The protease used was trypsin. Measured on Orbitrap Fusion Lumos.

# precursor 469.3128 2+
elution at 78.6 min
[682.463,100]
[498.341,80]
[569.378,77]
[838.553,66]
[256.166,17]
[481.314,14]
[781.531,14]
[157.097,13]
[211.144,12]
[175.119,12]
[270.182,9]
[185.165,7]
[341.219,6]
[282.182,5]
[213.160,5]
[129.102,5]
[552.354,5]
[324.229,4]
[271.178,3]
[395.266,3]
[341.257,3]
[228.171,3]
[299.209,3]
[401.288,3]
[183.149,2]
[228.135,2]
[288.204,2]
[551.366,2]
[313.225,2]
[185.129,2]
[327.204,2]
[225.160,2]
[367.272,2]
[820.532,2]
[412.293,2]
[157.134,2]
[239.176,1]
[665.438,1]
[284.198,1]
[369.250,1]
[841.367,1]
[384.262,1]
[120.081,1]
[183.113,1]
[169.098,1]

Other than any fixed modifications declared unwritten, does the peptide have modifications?
None.

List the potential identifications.
VGVLAPLIR [near certain, 99%]

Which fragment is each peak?
129.102 -> a2+ | 157.097 -> b2+ | 157.134 -> int. LA-CO | 169.098 -> int. AP | 175.119 -> y1+ | 183.149 -> int. PL-CO | 185.129 -> int. LA | 185.165 -> int. VL-CO | 211.144 -> int. PL | 213.160 -> int. VL | 228.171 -> a3+ | 256.166 -> b3+ | 270.182 -> int. GVL | 271.178 -> y2-NH3+ | 282.182 -> int. LAP | 284.198 -> int. VLA | 288.204 -> y2+ | 324.229 -> int. PLI | 341.219 -> int. GVLA | 341.257 -> a4+ | 369.250 -> b4+ | 384.262 -> y3-NH3+ | 395.266 -> int. LAPL | 401.288 -> y3+ | 481.314 -> y4-NH3+ | 498.341 -> y4+ | 552.354 -> y5-NH3+ | 569.378 -> y5+ | 665.438 -> y6-NH3+ | 682.463 -> y6+ | 781.531 -> y7+ | 838.553 -> y8+

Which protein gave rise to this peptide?
Amine oxidase domain-containing protein (g.28406, A0A1B6GBZ3, Cuerna arida), residues 280 to 288.

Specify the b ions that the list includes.
b2, b3 and b4.

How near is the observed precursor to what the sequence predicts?
The computed m/z is 469.3133; the error is therefore -1.1 ppm.